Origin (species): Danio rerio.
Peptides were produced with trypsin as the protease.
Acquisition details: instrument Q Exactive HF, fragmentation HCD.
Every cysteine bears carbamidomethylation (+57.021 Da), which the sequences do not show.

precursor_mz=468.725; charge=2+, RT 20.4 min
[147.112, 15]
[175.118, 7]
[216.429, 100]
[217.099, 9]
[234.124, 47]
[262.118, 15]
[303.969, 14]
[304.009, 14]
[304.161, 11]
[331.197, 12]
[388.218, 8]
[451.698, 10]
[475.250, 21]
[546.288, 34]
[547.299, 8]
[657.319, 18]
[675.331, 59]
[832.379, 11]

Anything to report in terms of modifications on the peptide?
Negative.

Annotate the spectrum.
m/z 147.112: y1
m/z 234.124: a2
m/z 262.118: b2
m/z 331.197: y3
m/z 388.218: y4
m/z 475.250: y5
m/z 546.288: y6
m/z 657.319: y7-H2O
m/z 675.331: y7

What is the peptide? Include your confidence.
NFEASGPSK [almost certain, 99%]

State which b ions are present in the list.
b2.